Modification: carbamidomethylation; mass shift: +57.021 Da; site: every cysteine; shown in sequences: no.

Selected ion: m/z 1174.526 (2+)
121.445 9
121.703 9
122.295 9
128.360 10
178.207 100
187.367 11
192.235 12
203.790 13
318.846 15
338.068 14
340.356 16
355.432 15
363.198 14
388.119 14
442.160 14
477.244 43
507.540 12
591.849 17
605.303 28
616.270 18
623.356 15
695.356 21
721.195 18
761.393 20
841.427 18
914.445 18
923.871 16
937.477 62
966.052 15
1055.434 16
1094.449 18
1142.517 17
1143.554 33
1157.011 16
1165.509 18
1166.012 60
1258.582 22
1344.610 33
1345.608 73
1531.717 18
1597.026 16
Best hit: SAGAGQGSSNSVSDTGAH[Oxidation]GVQGSSAR
ID confidence: tentative, 40%
Alternative assignments: none
Observed mass: 2347.037 Da
Marked peaks:
121.445 9 none
121.703 9 none
122.295 9 none
128.360 10 none
178.207 100 none
187.367 11 none
192.235 12 none
203.790 13 none
318.846 15 none
338.068 14 none
340.356 16 none
355.432 15 none
363.198 14 none
388.119 14 none
442.160 14 none
477.244 43 y5
507.540 12 none
591.849 17 none
605.303 28 y6
616.270 18 b8
623.356 15 none
695.356 21 none
721.195 18 none
761.393 20 y8
841.427 18 none
914.445 18 y9
923.871 16 none
937.477 62 none
966.052 15 none
1055.434 16 none
1094.449 18 none
1142.517 17 none
1143.554 33 y12
1157.011 16 none
1165.509 18 none
1166.012 60 parent-NH3++
1258.582 22 y13
1344.610 33 none
1345.608 73 y14
1531.717 18 y16
1597.026 16 none

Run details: Sampled organism(s): Homo sapiens. Sample details: material: cells; genotype: overexpression of Flag-tagged SETD5 and OGT; treatment: Thiamet-G (OGA inhibitor); extract: anti-FLAG immunoprecipitation, SETD5 gel band in-gel tryptic digest. The sample was digested using trypsin. The mass spectrometer used was Orbitrap Fusion Lumos, with HCD as the fragmentation method.